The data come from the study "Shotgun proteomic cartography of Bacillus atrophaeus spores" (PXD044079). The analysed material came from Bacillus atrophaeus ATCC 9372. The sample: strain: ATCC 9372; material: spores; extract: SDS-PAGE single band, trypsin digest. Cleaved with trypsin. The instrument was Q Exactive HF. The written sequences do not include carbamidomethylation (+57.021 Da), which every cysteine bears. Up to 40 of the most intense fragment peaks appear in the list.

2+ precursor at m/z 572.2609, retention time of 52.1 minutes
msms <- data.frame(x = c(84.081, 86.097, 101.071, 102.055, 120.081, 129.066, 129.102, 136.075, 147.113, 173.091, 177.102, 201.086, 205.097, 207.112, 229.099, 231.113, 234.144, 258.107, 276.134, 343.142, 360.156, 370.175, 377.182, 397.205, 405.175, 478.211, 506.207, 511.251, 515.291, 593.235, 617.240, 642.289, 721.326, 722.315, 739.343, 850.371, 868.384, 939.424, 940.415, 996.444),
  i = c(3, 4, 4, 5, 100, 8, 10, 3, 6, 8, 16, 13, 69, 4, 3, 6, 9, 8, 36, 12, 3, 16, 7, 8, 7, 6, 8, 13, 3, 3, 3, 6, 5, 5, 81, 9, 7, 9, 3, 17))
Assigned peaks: 147.113 [y_1], 234.144 [y_2], 397.205 [y_3], 511.251 [y_4], 642.289 [y_5], 739.343 [y_6], 370.175 [y_6(2+)], 868.384 [y_7], 939.424 [y_8], 996.444 [y_9], 205.097 [b_2], 276.134 [b_3], 405.175 [b_4], 129.102 [y_1-H2O], 721.326 [y_6-H2O], 722.315 [y_6-NH3], 850.371 [y_7-H2O], 177.102 [a_2], 377.182 [a_4], 101.071 [internal GA-CO], 129.066 [internal GA], 173.091 [internal AE-CO], 201.086 [internal AE], 229.099 [internal PM], 258.107 [internal GAE], 343.142 [internal PMN], 506.207 [internal PMNY], 593.235 [internal PMNYS], 84.081 [imm(K-NH3)], 102.055 [imm(E)], 120.081 [imm(F)], 136.075 [imm(Y)]
Top candidate: FGAEPMNYSK
ID confidence: 99%
Runners-up: -
Modifications: none
Formula: C51H74N12O16S
Calculated monoisotopic mass: 1142.5066 Da
Precursor error: +0.5 ppm
Bond coverage: 9 of 9
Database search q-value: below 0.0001
Protein: Glycerol-3-phosphate dehydrogenase (BATR1942_02250, A0ABM5LUL1)
Location: 186-195
Organism: Bacillus atrophaeus
Observed mass: 1142.507 Da
Residues the ladder does not order: none